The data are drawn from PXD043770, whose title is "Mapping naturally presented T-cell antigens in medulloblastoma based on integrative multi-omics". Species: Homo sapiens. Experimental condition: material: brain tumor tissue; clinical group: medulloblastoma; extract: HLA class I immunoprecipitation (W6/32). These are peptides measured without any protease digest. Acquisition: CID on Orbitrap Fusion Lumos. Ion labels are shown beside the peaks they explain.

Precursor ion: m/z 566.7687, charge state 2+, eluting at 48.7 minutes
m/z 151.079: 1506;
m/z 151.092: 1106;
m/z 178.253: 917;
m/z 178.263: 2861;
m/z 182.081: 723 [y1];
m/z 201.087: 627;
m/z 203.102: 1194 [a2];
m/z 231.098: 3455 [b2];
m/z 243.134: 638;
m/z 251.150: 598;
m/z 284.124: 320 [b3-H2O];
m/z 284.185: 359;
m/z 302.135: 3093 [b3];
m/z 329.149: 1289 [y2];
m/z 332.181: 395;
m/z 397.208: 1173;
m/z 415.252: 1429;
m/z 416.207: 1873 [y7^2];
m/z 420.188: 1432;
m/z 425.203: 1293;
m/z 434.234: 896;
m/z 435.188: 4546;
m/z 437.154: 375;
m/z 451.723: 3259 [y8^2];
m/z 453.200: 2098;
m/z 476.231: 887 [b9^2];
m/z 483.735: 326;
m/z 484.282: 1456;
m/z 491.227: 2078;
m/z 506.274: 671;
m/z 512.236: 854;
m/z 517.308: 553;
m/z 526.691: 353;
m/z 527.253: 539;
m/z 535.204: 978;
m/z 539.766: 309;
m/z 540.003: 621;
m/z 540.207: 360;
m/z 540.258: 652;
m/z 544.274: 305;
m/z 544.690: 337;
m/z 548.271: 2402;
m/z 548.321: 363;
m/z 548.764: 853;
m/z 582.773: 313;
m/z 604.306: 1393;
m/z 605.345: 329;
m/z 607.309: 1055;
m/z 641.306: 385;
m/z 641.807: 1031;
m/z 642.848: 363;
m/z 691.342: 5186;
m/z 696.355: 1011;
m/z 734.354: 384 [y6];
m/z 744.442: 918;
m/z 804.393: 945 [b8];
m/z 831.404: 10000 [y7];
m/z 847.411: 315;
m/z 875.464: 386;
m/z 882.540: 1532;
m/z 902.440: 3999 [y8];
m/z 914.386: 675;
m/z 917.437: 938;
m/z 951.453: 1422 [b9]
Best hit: TEAPGGYKFY
Reliability: near certain, 99%
Calculated monoisotopic mass: 1131.5237 Da
Matched intensity: 39%
Cleavages seen: 5 of 9
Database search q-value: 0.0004
Observed mass: 1131.523 Da
Likely also present: EEALSLAHTY, 2+, precursor 567.28. Ions: y3 420.188, y4 491.227, y5 604.306, y6 691.342, y8 875.464